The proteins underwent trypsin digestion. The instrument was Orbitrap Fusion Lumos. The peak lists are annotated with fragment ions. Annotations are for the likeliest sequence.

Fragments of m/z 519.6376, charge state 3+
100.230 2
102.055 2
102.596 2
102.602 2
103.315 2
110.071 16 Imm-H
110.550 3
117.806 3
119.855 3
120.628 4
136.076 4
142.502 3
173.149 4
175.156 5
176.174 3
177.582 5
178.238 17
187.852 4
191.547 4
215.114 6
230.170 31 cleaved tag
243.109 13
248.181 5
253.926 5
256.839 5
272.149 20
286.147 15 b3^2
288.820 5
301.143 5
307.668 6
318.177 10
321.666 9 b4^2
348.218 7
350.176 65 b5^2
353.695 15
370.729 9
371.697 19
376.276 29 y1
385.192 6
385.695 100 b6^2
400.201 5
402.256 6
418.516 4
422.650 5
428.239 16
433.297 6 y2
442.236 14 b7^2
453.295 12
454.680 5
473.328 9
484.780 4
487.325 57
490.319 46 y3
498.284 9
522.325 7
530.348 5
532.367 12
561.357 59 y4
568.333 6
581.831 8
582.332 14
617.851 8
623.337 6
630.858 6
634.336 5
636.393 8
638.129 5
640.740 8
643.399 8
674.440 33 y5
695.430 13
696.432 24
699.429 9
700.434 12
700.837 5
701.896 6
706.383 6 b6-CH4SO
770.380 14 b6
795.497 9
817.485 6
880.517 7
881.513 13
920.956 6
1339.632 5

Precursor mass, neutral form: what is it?
The m/z less the proton mass (1.00728), all multiplied by 3, is 1555.891 Da.

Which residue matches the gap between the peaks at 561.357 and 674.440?
A residue mass of 113.084, that of leucine or isoleucine (L/I), matches the observed gap of 113.083.

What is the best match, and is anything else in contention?
[TMT6plex]-M[Oxidation]GHAGAIIAGGK[TMT6plex] (confidence 99%)

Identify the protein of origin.
Succinate--CoA ligase [ADP/GDP-forming] subunit alpha, mitochondrial (SUCLG1, A0ABI7VZX1), residues 297 to 308.